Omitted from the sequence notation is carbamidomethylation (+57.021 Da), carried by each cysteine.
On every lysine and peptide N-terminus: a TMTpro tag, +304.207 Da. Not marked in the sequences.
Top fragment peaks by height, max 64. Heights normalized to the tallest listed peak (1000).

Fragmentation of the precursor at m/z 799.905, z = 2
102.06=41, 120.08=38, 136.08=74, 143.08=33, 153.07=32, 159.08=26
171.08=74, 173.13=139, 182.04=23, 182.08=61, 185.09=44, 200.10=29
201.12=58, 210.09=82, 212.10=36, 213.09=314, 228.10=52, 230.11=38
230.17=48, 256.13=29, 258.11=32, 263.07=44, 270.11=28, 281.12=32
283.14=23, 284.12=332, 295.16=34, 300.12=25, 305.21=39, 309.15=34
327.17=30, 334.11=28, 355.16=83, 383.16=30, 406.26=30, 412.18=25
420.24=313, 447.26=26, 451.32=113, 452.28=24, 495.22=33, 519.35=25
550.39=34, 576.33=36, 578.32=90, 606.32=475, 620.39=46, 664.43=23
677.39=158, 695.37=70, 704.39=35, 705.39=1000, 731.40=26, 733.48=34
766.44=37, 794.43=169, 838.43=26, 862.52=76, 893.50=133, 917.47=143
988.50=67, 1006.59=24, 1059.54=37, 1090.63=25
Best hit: DWVPDAAGTSLY (confidence 99%)
Modifications: only the fixed ones; Elemental formula: C67[13C]7H108N14[15N]2O23; Theoretical neutral mass: 1597.7949 Da; Share of listed intensity explained: 68%; Taxon: Homo sapiens; Order not fixed by the main ion series: P4-D5, G8-S10
Peak assignments: 705.39 = b3, 606.32 = b2, 284.12 = internal-PDA, 213.09 = internal-PD, 420.24 = b1, 677.39 = a3, 917.47 = b5, 173.13 = internal-SL-28, 578.32 = a2, 355.16 = internal-PDAA, 136.08 = Y immonium, 988.50 = b6, 182.08 = y1, 201.12 = internal-SL, 185.09 = internal-PD-28, 305.21 = cleaved tag, 230.11 = internal-AGT, 1059.54 = b7, 212.10 = internal-AGT-18, 295.16 = y2, 143.08 = internal-AA, 258.11 = internal-DAA, 200.10 = internal-AAG, 159.08 = internal-GT, 412.18 = internal-PDAAG

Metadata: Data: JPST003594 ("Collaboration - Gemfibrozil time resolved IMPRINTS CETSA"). This sample is of Homo sapiens origin. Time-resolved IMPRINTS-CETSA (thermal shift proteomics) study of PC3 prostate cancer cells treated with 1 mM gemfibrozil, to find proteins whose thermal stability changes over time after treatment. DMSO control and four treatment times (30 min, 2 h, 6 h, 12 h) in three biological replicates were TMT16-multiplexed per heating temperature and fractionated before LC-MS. Sample details: strain: PC3; fraction: 7. Protease: trypsin. Instrument used: Q Exactive. Fragmentation used: HCD.